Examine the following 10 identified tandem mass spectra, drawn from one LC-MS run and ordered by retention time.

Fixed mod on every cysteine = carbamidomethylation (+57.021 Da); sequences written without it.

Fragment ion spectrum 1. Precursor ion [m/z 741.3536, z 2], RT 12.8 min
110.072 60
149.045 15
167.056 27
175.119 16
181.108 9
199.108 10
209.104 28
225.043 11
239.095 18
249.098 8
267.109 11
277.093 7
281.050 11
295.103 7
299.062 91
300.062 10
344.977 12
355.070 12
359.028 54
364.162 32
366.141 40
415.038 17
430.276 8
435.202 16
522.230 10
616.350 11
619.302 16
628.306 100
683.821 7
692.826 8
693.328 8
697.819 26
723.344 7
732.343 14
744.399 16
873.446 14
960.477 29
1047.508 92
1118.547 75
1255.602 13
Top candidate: PEHASSEQGEALAR
Reliability: confident
Runners-up: none
Formula: C60H96N20O24 | Share of listed intensity explained: 63% | Bonds covered: 10 of 13 | Cleavage: one end was not made by the enzyme
Peaks accounted for: {"immonium H": 110.072, "y1": 175.119, "int. HA-CO": 181.108, "a2": 199.108, "int. HA": 209.104, "int. EH-H2O": 249.098, "int. EH": 267.109, "b3": 364.162, "y4": 430.276, "b4": 435.202, "b5": 522.230, "y6": 616.350, "y12-H2O^2+": 619.302, "y12^2+": 628.306, "y13-H2O^2+": 683.821, "y13^2+": 692.826, "y13^2+ isotope": 693.328, "precursor-H2O^2+": 732.343, "y7": 744.399, "y8": 873.446, "y9": 960.477, "y10": 1047.508, "y11": 1118.547, "y12": 1255.602}

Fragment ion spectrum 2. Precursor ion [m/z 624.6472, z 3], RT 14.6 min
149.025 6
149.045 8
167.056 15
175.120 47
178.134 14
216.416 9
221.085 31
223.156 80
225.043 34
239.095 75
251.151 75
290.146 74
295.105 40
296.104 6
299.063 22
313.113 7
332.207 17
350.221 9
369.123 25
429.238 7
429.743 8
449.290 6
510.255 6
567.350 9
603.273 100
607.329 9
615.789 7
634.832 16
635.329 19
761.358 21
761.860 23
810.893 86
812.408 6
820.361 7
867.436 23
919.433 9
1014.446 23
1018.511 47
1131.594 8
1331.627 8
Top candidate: HLVVHRDPAQDPTDDR with an M+1 precursor
Reliability: confident
Runners-up: none
Formula: C78H123N27O27 | Share of listed intensity explained: 61% | Bonds covered: 8 of 15
Peaks accounted for: {"y1": 175.120, "a2": 223.156, "b2": 251.151, "y2": 290.146, "b3-H2O": 332.207, "b3": 350.221, "b7^2+": 429.238, "b7^2+ isotope": 429.743, "b4": 449.290, "y5": 603.273, "b11^2+": 634.832, "b11^2+ isotope": 635.329, "y13^2+": 761.358, "y13^2+ isotope": 761.860, "y14^2+": 810.893, "y15^2+": 867.436, "y9": 1014.446}

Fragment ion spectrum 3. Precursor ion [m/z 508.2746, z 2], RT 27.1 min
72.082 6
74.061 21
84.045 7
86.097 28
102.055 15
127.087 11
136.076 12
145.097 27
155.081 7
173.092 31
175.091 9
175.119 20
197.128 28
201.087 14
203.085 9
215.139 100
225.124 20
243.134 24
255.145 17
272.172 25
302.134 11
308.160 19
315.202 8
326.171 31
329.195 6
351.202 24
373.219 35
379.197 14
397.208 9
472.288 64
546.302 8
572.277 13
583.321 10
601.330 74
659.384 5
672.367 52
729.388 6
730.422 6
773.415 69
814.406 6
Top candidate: ELTAEVTPR
Reliability: confident
Runners-up: none
Formula: C43H74N12O16 | Share of listed intensity explained: 79% | Bonds covered: 7 of 8
Peaks accounted for: {"immonium V": 72.082, "immonium T": 74.061, "immonium E-H2O": 84.045, "immonium L/I": 86.097, "a1": 102.055, "int. TA-CO": 145.097, "int. TA-H2O": 155.081, "int. TA": 173.092, "y1": 175.119, "int. AE": 201.087, "a2": 215.139, "b2-H2O": 225.124, "b2": 243.134, "y2-NH3": 255.145, "y2": 272.172, "int. TAE": 302.134, "b3-H2O": 326.171, "y3": 373.219, "b4-H2O": 397.208, "y4": 472.288, "y5-H2O": 583.321, "y5": 601.330, "y6": 672.367, "y7": 773.415}

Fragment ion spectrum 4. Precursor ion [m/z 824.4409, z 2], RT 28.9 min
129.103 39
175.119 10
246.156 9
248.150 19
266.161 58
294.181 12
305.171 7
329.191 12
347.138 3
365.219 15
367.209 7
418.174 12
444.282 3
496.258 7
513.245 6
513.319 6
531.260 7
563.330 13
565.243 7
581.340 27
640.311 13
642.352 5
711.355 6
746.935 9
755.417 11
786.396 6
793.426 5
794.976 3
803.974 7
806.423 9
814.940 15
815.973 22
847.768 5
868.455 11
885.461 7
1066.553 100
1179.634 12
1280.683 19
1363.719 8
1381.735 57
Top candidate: HKTTLPTPEEALPGR with an M+1 precursor
Reliability: fairly confident
Runners-up: none
Formula: C72H119N21O23 | Share of listed intensity explained: 64% | Bonds covered: 10 of 14
Peaks accounted for: {"y1": 175.119, "b2-H2O": 248.150, "b2": 266.161, "y3": 329.191, "b3": 367.209, "int. KTTL": 444.282, "y5": 513.319, "b5-H2O": 563.330, "b5": 581.340, "y6": 642.352, "y14^2+": 755.417, "precursor-H2O^2+": 814.940, "y8": 868.455, "y10": 1066.553, "y11": 1179.634, "y12": 1280.683, "y13-H2O": 1363.719, "y13": 1381.735}

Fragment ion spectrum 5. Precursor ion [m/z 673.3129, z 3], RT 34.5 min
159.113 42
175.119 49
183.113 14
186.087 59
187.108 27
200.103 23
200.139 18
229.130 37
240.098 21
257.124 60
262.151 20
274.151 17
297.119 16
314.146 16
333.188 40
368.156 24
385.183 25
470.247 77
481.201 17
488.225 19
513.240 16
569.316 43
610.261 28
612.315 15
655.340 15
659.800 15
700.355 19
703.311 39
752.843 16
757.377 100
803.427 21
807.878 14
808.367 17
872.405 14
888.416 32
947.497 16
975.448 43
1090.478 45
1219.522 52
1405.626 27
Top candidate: AGGAQQVSVEDSMGMVHASR with an M+1 precursor
Reliability: confident
Runners-up: none
Formula: C80H133N27O30S2 | Share of listed intensity explained: 86% | Bonds covered: 17 of 19
Peaks accounted for: {"int. VS-CO": 159.113, "y1": 175.119, "b3": 186.087, "int. VS": 187.108, "int. AQ": 200.103, "a4": 229.130, "b4": 257.124, "y2": 262.151, "int. GGAQ": 314.146, "y3": 333.188, "b5-NH3": 368.156, "b5": 385.183, "y4": 470.247, "y9^2+": 488.225, "b6": 513.240, "y5": 569.316, "y11^2+": 610.261, "b7": 612.315, "y12^2+": 659.800, "y6": 700.355, "y13^2+": 703.311, "y14^2+": 752.843, "y7": 757.377, "y15-H2O^2+": 807.878, "y15-NH3^2+": 808.367, "y8": 888.416, "y9": 975.448, "y10": 1090.478, "y11": 1219.522, "y13": 1405.626}

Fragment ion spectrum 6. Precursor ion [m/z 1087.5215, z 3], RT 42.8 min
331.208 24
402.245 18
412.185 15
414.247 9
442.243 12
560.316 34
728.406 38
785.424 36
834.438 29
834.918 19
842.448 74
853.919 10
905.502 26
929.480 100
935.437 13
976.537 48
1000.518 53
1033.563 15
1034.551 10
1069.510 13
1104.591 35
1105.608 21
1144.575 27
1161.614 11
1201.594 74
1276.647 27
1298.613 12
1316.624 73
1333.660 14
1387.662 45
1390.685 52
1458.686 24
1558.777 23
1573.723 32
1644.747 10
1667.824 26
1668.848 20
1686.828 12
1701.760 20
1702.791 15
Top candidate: LAAWLAAHAAGAGDGGPAGADAADGGSASGGPAGTAGVR with an M+1 precursor
Reliability: confident
Runners-up: none
Formula: C136H211N45O49 | Share of listed intensity explained: 89% | Bonds covered: 25 of 38
Peaks accounted for: {"y3": 331.208, "y4": 402.245, "int. PAGAD": 412.185, "a4": 414.247, "b4": 442.243, "y6": 560.316, "y8": 728.406, "y9": 785.424, "b20-H2O^2+": 834.918, "y10": 842.448, "b9": 905.502, "y11": 929.480, "y23^2+": 935.437, "b10": 976.537, "y12": 1000.518, "b11": 1033.563, "b12": 1104.591, "y14": 1144.575, "b13": 1161.614, "y15": 1201.594, "b14": 1276.647, "y16-H2O": 1298.613, "y16": 1316.624, "b15": 1333.660, "y17": 1387.662, "b16": 1390.685, "y18": 1458.686, "b18": 1558.777, "y19": 1573.723, "y20": 1644.747, "b20-H2O": 1668.848, "b20": 1686.828, "y21": 1701.760}

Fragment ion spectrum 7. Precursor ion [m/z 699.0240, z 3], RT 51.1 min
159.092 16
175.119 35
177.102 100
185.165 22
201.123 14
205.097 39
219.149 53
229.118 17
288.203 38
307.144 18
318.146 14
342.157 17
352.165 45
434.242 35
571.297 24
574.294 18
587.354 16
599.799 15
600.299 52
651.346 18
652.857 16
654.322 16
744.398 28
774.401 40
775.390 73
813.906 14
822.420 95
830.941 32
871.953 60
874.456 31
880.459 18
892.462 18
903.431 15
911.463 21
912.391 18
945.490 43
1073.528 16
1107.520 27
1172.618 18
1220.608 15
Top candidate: GFFVAERDGQLVGFHWTK with an M+1 precursor
Reliability: confident
Runners-up: none
Formula: C99H140N26O25 | Share of listed intensity explained: 54% | Bonds covered: 9 of 17
Peaks accounted for: {"immonium W": 159.092, "a2": 177.102, "b2": 205.097, "int. GFH": 342.157, "b3": 352.165, "y3": 434.242, "y4": 571.297, "y6": 775.390, "y14-NH3^2+": 813.906, "y14^2+": 822.420, "y15^2+": 871.953, "y7": 874.456, "y16^2+": 945.490, "b10": 1107.520, "y10": 1172.618, "b11": 1220.608}

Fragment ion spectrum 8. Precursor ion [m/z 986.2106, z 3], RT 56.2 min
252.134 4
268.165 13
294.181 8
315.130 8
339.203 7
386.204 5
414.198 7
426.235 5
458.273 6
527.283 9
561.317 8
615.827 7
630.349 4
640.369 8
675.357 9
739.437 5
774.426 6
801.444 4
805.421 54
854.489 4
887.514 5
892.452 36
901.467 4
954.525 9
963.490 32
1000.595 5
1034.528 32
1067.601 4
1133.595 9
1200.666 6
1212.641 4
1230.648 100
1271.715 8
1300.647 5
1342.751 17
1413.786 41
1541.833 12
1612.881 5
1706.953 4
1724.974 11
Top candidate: AGADVLLVNPLHAAAPTLPVAASPYSPVSR with an M+2 precursor
Reliability: confident
Runners-up: none
Formula: C134H216N36O39 | Share of listed intensity explained: 86% | Bonds covered: 16 of 29
Peaks accounted for: {"int. PVA": 268.165, "b4": 315.130, "int. PVAA": 339.203, "a5": 386.204, "b5": 414.198, "int. PVAAS": 426.235, "y4": 458.273, "b6": 527.283, "int. PLHAAA": 561.317, "y12^2+": 615.827, "b7": 640.369, "b8": 739.437, "y7": 805.421, "y8": 892.452, "y9": 963.490, "y10": 1034.528, "y11": 1133.595, "b12": 1200.666, "y12-H2O": 1212.641, "y12": 1230.648, "b13": 1271.715, "b14": 1342.751, "b15": 1413.786, "y15": 1541.833, "y16": 1612.881, "b18-H2O": 1706.953, "b18": 1724.974}

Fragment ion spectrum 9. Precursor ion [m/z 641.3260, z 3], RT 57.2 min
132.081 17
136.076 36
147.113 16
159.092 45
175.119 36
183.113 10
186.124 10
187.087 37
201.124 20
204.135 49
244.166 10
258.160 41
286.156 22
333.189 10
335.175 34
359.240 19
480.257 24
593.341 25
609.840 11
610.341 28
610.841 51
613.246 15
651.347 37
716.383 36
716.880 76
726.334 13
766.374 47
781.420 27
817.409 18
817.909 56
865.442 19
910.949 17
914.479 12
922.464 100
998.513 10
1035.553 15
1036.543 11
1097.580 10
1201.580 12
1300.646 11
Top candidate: EVDTDALAAIGVDYEAIR with an M+1 precursor
Reliability: fairly confident
Runners-up: none
Formula: C83H133N21O31 | Share of listed intensity explained: 33% | Bonds covered: 7 of 17
Peaks accounted for: {"immonium Y": 136.076, "y1": 175.119, "a2": 201.124, "y3": 359.240, "b6-H2O": 613.246, "y5": 651.347, "b7-H2O": 726.334, "y6": 766.374, "y7": 865.442, "y8": 922.464, "y9": 1035.553}

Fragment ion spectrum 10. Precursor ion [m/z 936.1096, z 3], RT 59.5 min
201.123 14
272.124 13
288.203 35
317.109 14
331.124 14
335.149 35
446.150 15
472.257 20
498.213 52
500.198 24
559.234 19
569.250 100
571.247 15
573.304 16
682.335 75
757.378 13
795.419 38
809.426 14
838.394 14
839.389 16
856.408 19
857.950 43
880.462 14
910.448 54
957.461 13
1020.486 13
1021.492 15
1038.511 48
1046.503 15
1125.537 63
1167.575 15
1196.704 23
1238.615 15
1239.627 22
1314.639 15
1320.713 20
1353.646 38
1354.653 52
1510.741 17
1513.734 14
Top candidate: SNDELTTLYGEAGVDLSQDIIAYCR with an M+3 precursor
Reliability: confident
Runners-up: none
Formula: C119H187N31O45S | Share of listed intensity explained: 67% | Bonds covered: 13 of 24
Peaks accounted for: {"int. LS": 201.123, "int. GVD": 272.124, "b3": 317.109, "int. SQD": 331.124, "y2": 335.149, "b4": 446.150, "y3": 498.213, "b5": 559.234, "y4": 569.250, "y5": 682.335, "y6": 795.419, "b8-H2O": 856.408, "y7": 910.448, "y8-H2O": 1020.486, "y8-H2O isotope": 1021.492, "y8": 1038.511, "y9": 1125.537, "y10": 1238.615, "y10 isotope": 1239.627, "y11": 1353.646, "y11 isotope": 1354.653}

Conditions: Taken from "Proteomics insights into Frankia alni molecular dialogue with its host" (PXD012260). This one is from Frankia alni ACN14a. Recorded for this sample: strain: ACN14a. The protease here was trypsin. MS instrument: Q Exactive.